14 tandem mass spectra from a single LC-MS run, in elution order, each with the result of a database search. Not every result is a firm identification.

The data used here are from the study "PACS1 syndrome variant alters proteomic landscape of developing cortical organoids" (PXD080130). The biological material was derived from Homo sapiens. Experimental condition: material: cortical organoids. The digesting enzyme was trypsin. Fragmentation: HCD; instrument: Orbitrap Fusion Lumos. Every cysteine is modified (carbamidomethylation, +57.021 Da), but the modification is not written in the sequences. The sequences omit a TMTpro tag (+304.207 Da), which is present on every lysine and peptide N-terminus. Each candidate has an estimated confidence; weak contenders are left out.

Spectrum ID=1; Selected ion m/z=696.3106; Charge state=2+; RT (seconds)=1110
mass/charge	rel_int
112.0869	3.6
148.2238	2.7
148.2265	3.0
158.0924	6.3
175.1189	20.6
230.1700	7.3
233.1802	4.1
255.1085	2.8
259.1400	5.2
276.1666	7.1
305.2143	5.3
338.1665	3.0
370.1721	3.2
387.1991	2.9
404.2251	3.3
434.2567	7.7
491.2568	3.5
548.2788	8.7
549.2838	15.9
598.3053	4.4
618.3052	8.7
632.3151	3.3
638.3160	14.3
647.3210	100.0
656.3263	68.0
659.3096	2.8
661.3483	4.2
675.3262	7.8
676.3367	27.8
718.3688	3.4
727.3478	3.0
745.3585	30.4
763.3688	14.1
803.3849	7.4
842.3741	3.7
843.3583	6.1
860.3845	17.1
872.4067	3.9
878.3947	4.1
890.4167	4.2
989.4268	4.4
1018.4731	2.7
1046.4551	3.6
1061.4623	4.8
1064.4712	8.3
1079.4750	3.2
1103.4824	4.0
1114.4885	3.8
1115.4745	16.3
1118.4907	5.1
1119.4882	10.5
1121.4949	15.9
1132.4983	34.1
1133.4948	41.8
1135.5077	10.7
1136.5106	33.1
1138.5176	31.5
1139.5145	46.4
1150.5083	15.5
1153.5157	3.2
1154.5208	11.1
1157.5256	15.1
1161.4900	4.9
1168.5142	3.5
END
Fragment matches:
647.32 prec-98^2
745.36 y8-98
676.34 y7
175.12 y1
860.38 y9-98
549.28 b2
548.28 y5
618.31 b3-98
675.33 b4-98
434.26 b1
803.38 b6-98
276.17 y2
158.09 y1-17
305.21 intact tag
259.14 y2-17
890.42 b7-98
112.09 R-17 immonium
491.26 y4
404.23 y3
387.20 y3-17
659.31 y7-17
1018.47 b8-98
Best match: EDS[Phospho]GAGSQTR
Reliability: very strong, 99%
Runners-up: none found
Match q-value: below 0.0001 | Precursor neutral mass: 1390.607 Da

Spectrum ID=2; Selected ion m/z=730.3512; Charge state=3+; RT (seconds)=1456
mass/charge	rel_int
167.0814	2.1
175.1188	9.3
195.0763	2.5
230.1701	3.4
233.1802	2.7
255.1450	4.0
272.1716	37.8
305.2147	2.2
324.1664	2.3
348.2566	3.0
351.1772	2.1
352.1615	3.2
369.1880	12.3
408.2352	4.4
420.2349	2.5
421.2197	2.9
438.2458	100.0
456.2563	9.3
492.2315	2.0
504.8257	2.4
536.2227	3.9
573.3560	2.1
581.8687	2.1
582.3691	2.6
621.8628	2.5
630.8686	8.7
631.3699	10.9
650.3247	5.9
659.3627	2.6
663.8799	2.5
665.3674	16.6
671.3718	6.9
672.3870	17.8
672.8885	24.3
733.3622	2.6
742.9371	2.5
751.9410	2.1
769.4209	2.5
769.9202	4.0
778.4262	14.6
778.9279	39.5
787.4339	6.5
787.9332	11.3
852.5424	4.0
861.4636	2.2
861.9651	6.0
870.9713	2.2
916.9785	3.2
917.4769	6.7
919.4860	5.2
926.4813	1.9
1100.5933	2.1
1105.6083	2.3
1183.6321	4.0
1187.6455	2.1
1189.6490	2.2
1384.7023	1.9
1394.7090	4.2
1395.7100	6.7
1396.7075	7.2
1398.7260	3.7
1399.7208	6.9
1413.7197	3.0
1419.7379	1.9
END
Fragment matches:
438.25 y4-98
272.17 y2
672.89 b6-98^2 M+1
672.39 b6-98^2
778.43 b8-98^2
631.37 b5^2 M+1
175.12 y1
630.87 b5^2
650.32 y6-98
852.54 b2
255.15 y2-17
536.22 y4
621.86 b5-18^2
504.83 b3^2
305.21 intact tag
573.36 b4^2
Best match: KDRHDT[Phospho]PDPS[Phospho]PR
Reliability: very strong, 99%
Runners-up: none found
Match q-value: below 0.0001 | Precursor neutral mass: 2188.032 Da

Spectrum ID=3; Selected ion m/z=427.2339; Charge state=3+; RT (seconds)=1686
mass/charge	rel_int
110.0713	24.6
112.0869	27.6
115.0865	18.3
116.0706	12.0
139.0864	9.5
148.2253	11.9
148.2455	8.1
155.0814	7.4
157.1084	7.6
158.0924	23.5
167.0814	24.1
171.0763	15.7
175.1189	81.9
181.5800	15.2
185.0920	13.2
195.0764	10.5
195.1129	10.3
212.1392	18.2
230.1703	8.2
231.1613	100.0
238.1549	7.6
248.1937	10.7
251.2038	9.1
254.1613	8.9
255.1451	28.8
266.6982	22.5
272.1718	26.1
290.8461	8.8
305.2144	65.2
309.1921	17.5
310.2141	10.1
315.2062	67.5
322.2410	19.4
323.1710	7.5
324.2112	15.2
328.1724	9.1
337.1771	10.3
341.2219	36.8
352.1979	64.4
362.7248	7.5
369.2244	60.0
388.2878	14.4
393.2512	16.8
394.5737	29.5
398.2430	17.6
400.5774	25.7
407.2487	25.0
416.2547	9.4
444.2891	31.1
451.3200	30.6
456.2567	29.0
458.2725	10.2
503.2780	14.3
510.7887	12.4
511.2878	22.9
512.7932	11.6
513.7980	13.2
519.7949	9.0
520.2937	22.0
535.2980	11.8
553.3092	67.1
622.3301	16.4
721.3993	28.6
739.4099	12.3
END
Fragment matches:
231.16 b1^2
175.12 y1
315.21 b3-98^2
553.31 y5
305.21 intact tag
352.20 y3-17
369.22 y3
394.57 prec-98^3
456.26 y4
255.15 y2-17
721.40 y7-98
112.09 R-17 immonium
272.17 y2
407.25 b5-98^2
167.08 int PS-18
158.09 y1-17
622.33 y6-98
185.09 int PS
535.30 y5-18
195.11 int PP
254.16 y2-18
157.11 y1-18
Best match: RVS[Phospho]PSPPR
Reliability: very strong, 99%
Runners-up: none found
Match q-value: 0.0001 | Precursor neutral mass: 1278.680 Da

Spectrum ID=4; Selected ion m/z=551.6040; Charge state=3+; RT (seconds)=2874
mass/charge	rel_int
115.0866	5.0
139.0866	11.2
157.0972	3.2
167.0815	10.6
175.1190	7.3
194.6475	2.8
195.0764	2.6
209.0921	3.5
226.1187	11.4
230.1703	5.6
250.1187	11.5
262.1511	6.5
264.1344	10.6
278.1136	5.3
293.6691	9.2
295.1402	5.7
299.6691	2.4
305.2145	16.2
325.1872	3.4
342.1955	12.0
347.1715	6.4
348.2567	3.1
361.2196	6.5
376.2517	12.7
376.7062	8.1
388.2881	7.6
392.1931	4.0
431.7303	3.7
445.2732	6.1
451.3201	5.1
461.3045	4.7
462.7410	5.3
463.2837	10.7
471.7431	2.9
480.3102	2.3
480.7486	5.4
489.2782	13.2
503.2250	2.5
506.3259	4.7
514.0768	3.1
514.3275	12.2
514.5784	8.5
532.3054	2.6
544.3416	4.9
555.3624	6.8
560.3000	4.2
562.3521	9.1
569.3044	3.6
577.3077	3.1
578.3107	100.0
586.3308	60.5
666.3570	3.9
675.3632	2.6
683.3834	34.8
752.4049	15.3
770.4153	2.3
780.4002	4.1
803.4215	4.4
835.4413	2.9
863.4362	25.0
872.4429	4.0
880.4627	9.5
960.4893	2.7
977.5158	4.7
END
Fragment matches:
578.31 b3
586.33 y5
683.38 y6
305.21 intact tag
752.40 y7-98
489.28 y4
376.25 b1
342.20 y6^2
226.12 int PQ
463.28 b2
880.46 y8-98
293.67 y5^2
376.71 y7-98^2
175.12 y1
361.22 y3
262.15 y2
445.27 b2-18
977.52 y9-98
803.42 b5
560.30 b3-18
872.44 b6-98
666.36 y6-17
569.30 y5-17
325.19 int PQV
348.26 a1
675.36 b4
Best match: ASDPQS[Phospho]PPQVSR
Reliability: very strong, 99%
Runners-up: none found
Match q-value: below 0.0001 | Precursor neutral mass: 1651.790 Da

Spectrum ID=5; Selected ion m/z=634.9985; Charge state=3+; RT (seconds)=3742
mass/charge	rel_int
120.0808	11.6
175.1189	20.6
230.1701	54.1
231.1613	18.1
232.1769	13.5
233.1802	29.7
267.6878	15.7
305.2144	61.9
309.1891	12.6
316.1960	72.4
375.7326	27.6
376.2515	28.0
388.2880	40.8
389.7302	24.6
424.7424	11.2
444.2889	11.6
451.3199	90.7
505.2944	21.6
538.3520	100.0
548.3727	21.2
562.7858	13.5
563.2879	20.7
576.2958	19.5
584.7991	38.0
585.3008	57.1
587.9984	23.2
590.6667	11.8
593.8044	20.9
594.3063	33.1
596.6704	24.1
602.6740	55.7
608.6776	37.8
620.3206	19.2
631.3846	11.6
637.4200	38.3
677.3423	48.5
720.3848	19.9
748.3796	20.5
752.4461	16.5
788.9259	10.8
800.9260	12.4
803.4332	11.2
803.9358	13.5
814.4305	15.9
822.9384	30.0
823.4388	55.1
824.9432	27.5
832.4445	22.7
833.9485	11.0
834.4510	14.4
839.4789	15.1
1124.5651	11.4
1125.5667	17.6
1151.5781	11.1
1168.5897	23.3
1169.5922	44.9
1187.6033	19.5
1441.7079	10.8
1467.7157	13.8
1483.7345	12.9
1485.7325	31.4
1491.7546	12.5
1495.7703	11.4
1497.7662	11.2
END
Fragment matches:
538.35 y2
451.32 y1
316.20 b3-98^2
305.21 intact tag
637.42 y3
584.80 b8-98^2
389.73 b4-98^2
1168.59 b8-98
231.16 b1^2
752.45 y4
839.48 y5
120.08 F immonium
631.38 b3-98
Best match: RTS[Phospho]FSTSDVSK
Reliability: strong, 85%
Runners-up: RT[Phospho]SFSTSDVSK, very weak, 10%
Precursor neutral mass: 1901.974 Da

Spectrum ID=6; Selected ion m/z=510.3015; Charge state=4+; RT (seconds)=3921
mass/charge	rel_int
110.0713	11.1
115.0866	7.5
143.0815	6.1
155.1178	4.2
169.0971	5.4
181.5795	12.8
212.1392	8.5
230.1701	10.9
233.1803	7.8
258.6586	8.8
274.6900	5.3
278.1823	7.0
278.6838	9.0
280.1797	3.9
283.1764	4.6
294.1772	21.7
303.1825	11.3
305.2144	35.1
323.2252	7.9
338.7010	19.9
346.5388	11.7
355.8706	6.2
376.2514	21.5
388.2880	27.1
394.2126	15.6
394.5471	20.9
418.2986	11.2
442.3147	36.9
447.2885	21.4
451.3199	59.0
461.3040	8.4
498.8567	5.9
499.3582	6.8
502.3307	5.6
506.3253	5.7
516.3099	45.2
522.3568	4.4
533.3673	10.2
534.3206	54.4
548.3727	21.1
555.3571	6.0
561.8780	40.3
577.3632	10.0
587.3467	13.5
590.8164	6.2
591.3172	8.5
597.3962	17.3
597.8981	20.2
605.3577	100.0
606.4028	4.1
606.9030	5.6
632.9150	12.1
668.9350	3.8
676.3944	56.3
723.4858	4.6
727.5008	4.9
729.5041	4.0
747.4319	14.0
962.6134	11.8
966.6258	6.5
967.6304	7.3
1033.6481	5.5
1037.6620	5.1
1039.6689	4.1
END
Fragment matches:
605.36 b4
451.32 y1
676.39 b5
534.32 b3
516.31 b3-18
561.88 y5-98^2
442.31 y2^2
305.21 intact tag
376.25 b1
447.29 b2
597.90 y6-98^2 M+1
597.40 y6-98^2
747.43 b6
587.35 b4-18
632.92 y7-98^2
533.37 y4-98^2
577.36 a4
115.09 int AA-28
499.36 y3^2 M+1
143.08 int AA
498.86 y3^2
506.33 a3
Best match: AASAAAAGS[Phospho]LKK
Reliability: very strong, 99%
Runners-up: none found
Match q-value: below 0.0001 | Precursor neutral mass: 2037.177 Da

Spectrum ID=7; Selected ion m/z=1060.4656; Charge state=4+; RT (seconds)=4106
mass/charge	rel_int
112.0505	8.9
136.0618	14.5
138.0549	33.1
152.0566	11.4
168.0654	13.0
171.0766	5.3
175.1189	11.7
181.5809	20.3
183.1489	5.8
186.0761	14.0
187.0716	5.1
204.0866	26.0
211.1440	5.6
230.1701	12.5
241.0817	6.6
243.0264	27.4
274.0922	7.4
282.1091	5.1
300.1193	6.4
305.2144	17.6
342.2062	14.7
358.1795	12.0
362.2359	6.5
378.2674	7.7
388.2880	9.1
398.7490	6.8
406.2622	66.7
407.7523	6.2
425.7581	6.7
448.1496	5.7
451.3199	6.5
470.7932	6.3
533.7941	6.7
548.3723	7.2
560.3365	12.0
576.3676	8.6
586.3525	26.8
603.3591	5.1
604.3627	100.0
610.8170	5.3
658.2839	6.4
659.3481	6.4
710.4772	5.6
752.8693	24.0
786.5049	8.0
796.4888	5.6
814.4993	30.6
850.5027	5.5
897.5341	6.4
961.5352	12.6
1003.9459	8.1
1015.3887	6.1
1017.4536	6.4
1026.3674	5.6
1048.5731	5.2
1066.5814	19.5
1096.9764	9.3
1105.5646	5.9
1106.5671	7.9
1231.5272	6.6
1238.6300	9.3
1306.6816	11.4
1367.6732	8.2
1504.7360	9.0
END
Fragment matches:
604.36 b3
406.26 b1
814.50 b5
586.35 b3-18
752.87 y10^2
1066.58 y6
305.21 intact tag
961.54 b6
358.18 int PLM[Oxidation]
175.12 y1
1238.63 y8
1096.98 y16^2
1504.74 y10
576.37 a3
1367.67 y9
1003.95 y14^2
786.50 a5
378.27 a1
425.76 y4^2
533.79 y6^2
1231.53 y19-98^2
897.53 b6-64
658.28 int PLM[Oxidation]AND
183.15 int PL-28
448.15 int M[Oxidation]AND
796.49 b5-18
211.14 int PL
850.50 y4
610.82 y8-18^2
1048.57 y6-18
187.07 int GE
Best match: TPTPLM[Oxidation]ANDSTETS[Phospho]EAGEEEEDHEGDSENKER
Reliability: weak, 55%
Runners-up: TPTPLM[Oxidation]ANDS[Phospho]TETSEAGEEEEDHEGDSENKER, very weak, 15%; TPTPLM[Oxidation]ANDST[Phospho]ETSEAGEEEEDHEGDSENKER, very weak, 10%; TPTPLM[Oxidation]ANDSTET[Phospho]SEAGEEEEDHEGDSENKER, very weak, 5%
Precursor neutral mass: 4237.833 Da

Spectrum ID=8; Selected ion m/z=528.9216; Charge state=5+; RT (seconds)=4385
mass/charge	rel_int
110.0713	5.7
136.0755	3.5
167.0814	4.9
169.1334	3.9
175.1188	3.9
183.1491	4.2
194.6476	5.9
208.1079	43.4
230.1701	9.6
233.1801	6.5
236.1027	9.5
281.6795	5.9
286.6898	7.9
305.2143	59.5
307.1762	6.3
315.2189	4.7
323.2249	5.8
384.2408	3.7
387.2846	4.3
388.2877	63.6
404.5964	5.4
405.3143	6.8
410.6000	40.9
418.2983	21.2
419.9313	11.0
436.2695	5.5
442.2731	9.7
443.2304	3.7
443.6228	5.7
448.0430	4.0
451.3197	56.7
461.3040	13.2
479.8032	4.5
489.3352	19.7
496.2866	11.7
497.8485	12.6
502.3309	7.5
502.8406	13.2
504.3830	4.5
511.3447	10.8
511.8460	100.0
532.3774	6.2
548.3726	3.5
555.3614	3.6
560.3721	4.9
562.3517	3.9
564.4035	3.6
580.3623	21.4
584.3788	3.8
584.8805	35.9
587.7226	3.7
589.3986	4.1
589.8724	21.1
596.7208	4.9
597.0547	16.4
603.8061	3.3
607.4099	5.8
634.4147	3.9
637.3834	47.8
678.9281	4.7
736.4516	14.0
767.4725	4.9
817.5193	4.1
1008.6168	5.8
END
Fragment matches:
511.85 b4^2
305.21 intact tag
451.32 y1
637.38 y3
584.88 y5^2
580.36 y2
418.30 b1
589.87 b6-98^2
489.34 b2
736.45 y4
502.84 b4-18^2
532.38 int VK
281.68 y2-18^2
504.38 int VK-28
589.40 int KVG
562.35 y2-18
634.41 y6^2
555.36 b5^2
Best match: LATKSS[Phospho]PVKVGEK
Reliability: strong, 90%
Runners-up: none found
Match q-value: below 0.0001 | Precursor neutral mass: 2639.572 Da

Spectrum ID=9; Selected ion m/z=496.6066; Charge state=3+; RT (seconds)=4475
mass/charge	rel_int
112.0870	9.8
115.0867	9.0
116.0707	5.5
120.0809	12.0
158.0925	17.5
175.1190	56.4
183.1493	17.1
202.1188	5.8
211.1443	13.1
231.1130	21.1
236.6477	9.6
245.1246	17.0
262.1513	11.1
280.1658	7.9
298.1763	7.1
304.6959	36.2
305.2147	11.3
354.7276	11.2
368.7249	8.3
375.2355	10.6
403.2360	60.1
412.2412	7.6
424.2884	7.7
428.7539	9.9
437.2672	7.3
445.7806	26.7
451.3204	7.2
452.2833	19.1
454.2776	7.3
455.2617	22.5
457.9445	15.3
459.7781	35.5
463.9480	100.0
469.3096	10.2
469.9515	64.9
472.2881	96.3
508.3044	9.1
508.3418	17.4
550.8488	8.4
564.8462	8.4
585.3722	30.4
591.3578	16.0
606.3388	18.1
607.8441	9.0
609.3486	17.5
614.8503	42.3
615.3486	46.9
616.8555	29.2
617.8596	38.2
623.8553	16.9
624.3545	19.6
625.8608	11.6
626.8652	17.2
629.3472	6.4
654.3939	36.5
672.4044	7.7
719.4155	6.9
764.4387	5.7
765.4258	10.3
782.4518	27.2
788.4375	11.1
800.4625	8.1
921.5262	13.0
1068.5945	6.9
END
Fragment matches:
463.95 prec-98^3
472.29 y4
403.24 b4-98^2
175.12 y1
654.39 y6-98
304.70 b2^2
459.78 b5-98^2
585.37 y5
782.45 y7-98
455.26 y4-17
452.28 b1
158.09 y1-17
183.15 int LP-28
245.12 y2-17
591.36 b2-17
211.14 int LP
120.08 F immonium
305.21 intact tag
262.15 y2
375.24 y3
112.09 R-17 immonium
236.65 y4^2
508.30 b6-98^2
564.85 b7-98^2
368.72 b3^2
280.17 int PLS-18
424.29 a1
454.28 y4-18
298.18 int PLS
719.42 b3-17
Best match: FRQS[Phospho]LPLSR
Reliability: very strong, 99%
Runners-up: none found
Precursor neutral mass: 1486.798 Da

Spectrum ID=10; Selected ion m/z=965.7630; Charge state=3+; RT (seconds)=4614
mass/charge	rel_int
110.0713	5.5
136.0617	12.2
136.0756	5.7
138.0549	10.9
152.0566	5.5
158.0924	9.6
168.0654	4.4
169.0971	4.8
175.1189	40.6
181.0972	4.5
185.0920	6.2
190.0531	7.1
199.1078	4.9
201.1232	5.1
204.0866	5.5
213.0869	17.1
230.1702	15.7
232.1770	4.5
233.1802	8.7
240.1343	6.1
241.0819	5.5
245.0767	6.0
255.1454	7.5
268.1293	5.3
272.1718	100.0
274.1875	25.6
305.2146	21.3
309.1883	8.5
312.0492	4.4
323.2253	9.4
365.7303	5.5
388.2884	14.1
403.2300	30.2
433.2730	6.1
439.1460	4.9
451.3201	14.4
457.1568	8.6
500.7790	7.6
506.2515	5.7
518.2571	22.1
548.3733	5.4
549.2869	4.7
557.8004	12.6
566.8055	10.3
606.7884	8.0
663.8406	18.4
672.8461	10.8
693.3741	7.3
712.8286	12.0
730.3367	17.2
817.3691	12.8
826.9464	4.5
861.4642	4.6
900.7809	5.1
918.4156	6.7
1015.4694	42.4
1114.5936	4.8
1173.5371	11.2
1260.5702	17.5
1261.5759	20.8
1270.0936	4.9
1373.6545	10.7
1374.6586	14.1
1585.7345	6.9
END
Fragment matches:
1015.47 y9
175.12 y1
403.23 y3
274.19 y2
518.26 y4
305.21 intact tag
1261.58 y12 M+1
1260.57 y12
730.34 y6
1374.66 y13 M+1
817.37 y7
712.83 b10-98^2
1173.54 y11
1373.65 y13
158.09 y1-17
457.16 int PDDE
309.19 b3-98^2
606.79 b8-98^2
1585.73 y15
918.42 y8
506.25 b6-98^2
365.73 b4-98^2
Best match: S[Phospho]RSLS[Phospho]NSNPDISGTPTSPDDEVR
Reliability: weak, 50%
Runners-up: SRS[Phospho]LS[Phospho]NSNPDISGTPTSPDDEVR, very weak, 35%; S[Phospho]RSLSNS[Phospho]NPDISGTPTSPDDEVR, very weak, 5%
Precursor neutral mass: 2894.267 Da

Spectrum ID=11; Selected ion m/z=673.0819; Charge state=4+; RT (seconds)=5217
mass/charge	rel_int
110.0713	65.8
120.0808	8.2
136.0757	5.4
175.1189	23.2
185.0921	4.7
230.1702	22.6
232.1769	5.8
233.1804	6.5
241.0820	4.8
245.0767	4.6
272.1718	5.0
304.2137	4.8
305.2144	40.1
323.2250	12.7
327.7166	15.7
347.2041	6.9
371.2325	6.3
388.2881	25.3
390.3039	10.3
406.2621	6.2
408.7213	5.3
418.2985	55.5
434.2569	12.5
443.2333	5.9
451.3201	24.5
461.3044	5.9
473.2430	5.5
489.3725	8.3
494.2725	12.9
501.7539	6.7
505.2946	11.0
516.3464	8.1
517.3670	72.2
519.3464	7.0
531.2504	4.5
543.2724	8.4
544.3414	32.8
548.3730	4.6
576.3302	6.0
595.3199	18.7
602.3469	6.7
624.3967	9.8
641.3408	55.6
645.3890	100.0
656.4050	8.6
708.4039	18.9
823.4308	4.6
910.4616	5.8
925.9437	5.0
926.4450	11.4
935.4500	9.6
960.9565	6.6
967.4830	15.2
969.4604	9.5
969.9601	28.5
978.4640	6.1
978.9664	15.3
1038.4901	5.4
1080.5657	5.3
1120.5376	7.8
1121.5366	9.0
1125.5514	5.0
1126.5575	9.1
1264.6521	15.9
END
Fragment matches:
517.37 b2
110.07 H immonium
418.30 b1
305.21 intact tag
175.12 y1
708.40 y6
595.32 y5
1264.65 y12
327.72 b3^2
967.48 y9
494.27 y4
434.26 b6-18^2
390.30 a1
969.46 y19-98^2
489.37 a2
120.08 F immonium
347.20 y3
371.23 b4^2
910.46 y8
1080.57 y10
925.94 y18-98^2
185.09 int PS
823.43 y7
Best match: LVHSGSGCRS[Phospho]PSLGSDLTFATR
Reliability: weak, 55%
Runners-up: LVHSGS[Phospho]GCRSPSLGSDLTFATR, weak, 40%
Precursor neutral mass: 2688.298 Da

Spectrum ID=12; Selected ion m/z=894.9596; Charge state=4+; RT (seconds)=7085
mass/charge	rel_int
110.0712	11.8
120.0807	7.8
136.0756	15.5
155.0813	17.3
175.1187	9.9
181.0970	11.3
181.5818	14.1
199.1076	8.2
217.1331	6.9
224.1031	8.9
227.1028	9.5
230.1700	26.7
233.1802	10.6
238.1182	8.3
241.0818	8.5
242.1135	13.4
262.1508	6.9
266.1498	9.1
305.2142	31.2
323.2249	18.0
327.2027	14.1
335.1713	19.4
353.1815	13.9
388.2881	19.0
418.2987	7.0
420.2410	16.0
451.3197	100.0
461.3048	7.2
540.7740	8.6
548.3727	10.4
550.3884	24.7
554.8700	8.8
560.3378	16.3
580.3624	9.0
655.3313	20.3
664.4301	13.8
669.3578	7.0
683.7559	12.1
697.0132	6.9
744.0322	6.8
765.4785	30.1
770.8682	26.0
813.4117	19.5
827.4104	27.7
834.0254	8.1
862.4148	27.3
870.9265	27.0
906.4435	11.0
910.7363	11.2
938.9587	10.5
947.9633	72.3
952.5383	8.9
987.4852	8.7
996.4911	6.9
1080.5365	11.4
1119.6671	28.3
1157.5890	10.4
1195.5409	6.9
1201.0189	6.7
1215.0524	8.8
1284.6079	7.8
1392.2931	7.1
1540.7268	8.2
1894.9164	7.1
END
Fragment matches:
451.32 y1
947.96 b17-98^2
305.21 intact tag
765.48 y4
1119.67 y8
827.41 b14^2
862.41 b15-17^2
870.93 b15^2
770.87 b13^2
550.39 y2
155.08 int PG
560.34 y8^2
420.24 b1
353.18 int PPAS
664.43 y3
242.11 int PGS
1080.54 b7
906.44 b16^2
266.15 int PPA
224.10 int PGS-18
540.77 b7^2
1540.73 b13
120.08 F immonium
1894.92 b17-98
996.49 b18-98^2
Best match: DQGFRGDGGSTTGLSAT[Phospho]PPASLPGSLTNVK
Reliability: strong, 90%
Runners-up: none found
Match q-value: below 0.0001 | Precursor neutral mass: 3575.809 Da

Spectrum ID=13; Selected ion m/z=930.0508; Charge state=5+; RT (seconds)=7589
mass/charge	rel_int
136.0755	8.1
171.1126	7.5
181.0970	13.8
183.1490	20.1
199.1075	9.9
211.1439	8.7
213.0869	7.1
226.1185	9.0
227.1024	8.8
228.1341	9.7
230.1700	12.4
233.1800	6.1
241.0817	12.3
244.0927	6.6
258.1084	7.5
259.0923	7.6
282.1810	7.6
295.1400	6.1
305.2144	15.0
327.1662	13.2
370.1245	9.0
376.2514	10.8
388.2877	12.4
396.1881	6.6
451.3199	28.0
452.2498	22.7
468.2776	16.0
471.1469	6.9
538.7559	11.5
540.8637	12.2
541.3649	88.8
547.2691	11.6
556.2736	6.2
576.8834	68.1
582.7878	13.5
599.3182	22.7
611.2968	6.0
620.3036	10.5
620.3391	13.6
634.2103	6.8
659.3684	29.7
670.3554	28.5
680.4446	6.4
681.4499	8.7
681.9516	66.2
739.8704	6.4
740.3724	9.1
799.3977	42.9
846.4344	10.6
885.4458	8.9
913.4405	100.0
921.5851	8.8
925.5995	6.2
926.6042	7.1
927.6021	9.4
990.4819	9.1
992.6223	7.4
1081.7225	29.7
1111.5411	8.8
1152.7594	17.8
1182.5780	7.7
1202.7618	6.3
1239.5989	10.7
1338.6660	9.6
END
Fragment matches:
913.44 b5
541.36 y4^2
576.88 y5^2
681.95 y7^2
799.40 b4
1081.72 y4
670.36 b3
451.32 y1
599.32 b2
183.15 int PI-28
1152.76 y5
468.28 b1
305.21 intact tag
181.10 int PT-18
327.17 int PTAG
241.08 int EE-18
1239.60 b9
199.11 int PT
228.13 int VQ
1338.67 b10
885.45 a5
1111.54 b7
211.14 int PI
136.08 Y immonium
1182.58 b8
282.18 int PIA
259.09 int EE
258.11 int QE
171.11 int PT-28
244.09 int EN
Best match: YMAENPTAGVVQEEEEDNLEYDS[Phospho]DGNPIAPTKK
Reliability: weak, 60%
Runners-up: YMAENPTAGVVQEEEEDNLEY[Phospho]DSDGNPIAPTKK, very weak, 30%
Precursor neutral mass: 4645.218 Da

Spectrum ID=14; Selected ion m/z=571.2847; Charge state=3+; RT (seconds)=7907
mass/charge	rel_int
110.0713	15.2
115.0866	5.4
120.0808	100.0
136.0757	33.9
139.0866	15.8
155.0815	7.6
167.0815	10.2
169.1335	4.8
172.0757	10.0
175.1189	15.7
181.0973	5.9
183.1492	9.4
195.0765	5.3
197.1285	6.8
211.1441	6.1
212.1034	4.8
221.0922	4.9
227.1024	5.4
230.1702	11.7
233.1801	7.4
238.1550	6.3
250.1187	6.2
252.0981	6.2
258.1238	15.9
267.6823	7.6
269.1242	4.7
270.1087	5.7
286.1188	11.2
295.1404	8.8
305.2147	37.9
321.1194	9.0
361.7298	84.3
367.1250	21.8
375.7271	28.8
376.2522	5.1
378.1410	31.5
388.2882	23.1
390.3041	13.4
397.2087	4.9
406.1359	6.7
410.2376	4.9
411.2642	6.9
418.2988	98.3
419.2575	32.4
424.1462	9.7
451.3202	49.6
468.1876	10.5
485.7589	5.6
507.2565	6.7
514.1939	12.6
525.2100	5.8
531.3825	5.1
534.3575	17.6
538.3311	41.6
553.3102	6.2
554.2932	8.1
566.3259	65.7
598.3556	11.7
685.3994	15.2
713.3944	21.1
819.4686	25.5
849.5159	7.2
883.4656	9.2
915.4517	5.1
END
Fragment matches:
120.08 F immonium
566.33 b3
451.32 y1
538.33 a3
305.21 intact tag
419.26 b2
713.39 b4
534.36 y2-64
685.40 a4
598.36 y2
Best match: GGFFSS[Phospho]FM[Oxidation]K
Reliability: weak, 55%
Runners-up: GGFFS[Phospho]SFM[Oxidation]K, weak, 40%
Precursor neutral mass: 1710.832 Da